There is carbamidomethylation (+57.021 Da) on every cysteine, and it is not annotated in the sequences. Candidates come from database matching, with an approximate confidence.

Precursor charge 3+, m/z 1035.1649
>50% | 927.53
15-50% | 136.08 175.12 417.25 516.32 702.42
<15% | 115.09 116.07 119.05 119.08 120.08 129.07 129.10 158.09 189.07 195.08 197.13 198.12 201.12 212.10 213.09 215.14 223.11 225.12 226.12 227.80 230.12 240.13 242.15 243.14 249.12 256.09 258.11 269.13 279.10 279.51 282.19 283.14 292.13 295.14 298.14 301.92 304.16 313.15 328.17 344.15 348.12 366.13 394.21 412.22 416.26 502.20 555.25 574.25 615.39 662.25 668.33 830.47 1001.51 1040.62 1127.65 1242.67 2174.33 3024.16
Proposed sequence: TQLDDLETFAYQEGSYDSLPQSVVLER (prob. 90%)
Modified residues: none
Formula: C136H207N33O50
Theoretical neutral mass: 3102.4670 Da
Share of listed intensity explained: 84%
Cleavages seen: 12 of 26
Source protein: RUN domain-containing protein 1 (RUNDC1, Q96C34)
Residues: 191-217
Taxon: Homo sapiens
Measured neutral mass: 3102.473 Da
Order taken from the database: T1-Q2, L3-Y16
Fragment ions: 175.12 (y1 +R), 304.16 (y2 +E), 417.25 (y3 +L), 516.32 (y4 +V), 615.39 (y5 +V), 702.42 (y6 +S), 830.47 (y7 +Q), 927.53 (y8 +P), 1040.62 (y9 +L), 1127.65 (y10 +S), 1242.67 (y11 +D), 230.12 (b2 +TQ), 158.09 (y1-NH3), 212.10 (b2-H2O), 213.09 (b2-NH3), 555.25 (b5-H2O), 668.33 (b6-H2O), 198.12 (int PQ-CO), 201.12 (int SL), 215.14 (int LE-CO), 225.12 (int LE-H2O), 226.12 (int PQ), 242.15 (int QL), 243.14 (int LE), 249.12 (int TF), 258.11 (int QE), 279.10 (int YD), 292.13 (int YQ), 295.14 (int PQS-H2O), 313.15 (int PQS), 344.15 (int LDD), 348.12 (int SYD-H2O), 366.13 (int SYD), 412.22 (int PQSV), 120.08 (imm F), 136.08 (imm Y)

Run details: Species: Homo sapiens. The protease used was trypsin. Fragmentation type: HCD.